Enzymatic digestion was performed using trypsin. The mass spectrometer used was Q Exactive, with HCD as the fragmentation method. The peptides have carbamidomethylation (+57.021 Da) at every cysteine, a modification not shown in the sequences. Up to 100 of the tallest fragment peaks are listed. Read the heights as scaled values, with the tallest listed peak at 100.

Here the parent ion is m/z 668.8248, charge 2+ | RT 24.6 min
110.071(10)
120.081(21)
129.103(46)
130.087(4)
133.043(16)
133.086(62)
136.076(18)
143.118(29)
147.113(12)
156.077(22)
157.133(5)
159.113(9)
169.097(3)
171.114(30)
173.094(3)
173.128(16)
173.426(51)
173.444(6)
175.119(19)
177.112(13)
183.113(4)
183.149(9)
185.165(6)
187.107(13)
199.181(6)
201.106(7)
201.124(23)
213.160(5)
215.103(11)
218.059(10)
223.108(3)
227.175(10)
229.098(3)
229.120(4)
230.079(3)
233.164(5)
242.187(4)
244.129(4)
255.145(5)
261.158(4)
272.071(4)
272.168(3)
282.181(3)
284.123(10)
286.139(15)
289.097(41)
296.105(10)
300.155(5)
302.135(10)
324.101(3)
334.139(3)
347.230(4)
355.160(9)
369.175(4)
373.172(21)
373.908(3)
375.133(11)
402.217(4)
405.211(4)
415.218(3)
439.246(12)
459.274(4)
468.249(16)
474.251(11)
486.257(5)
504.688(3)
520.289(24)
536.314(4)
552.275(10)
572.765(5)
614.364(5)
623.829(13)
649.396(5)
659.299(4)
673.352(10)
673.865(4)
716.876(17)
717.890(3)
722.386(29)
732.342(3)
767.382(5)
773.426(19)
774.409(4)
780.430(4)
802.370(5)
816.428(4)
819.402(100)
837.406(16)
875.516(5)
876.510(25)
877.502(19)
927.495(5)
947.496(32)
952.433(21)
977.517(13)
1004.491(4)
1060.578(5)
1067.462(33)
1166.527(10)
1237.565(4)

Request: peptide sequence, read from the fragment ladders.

The precursor is at m/z 668.8248, its charge is 2+, and its neutral mass is 1335.635 Da.

The y series is read from the C-terminus and starts from water plus a proton (19.018):
y1 175.119: +156.101 = R
y3 405.211: +230.092 = maybe E + T, or M + V; order not shown
y4 552.275: +147.064 = F
y6 722.386: +170.111 = maybe A + V, or G + L/I; order not shown
y7 837.406: +115.020 = D
y8 952.433: +115.027 = D
y9 1067.462: +115.029 = D
y10 1166.527: +99.065 = V
y11 1237.565: +71.038 = A
Subtracting the last y ion from MH+: 99.08 = V

From these steps alone: VAVDDD(170.111 Da)F(230.092 Da)R.

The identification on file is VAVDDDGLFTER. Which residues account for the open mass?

GL accounts for the 170.111 gap (calc. 170.106).
TE accounts for the 230.092 gap (calc. 230.090).
Total: 1335.631 Da calculated, 1335.635 Da from the precursor.

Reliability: near certain, 99%
Marked peaks: {"175.119": "y1", "405.211": "y3", "552.275": "y4", "722.386": "y6", "837.406": "y7", "952.433": "y8", "1067.462": "y9", "1166.527": "y10", "1237.565": "y11", "171.114": "b2", "819.402": "y7-H2O", "143.118": "a2", "242.187": "a3", "286.139": "int AVD", "120.081": "imm. F"}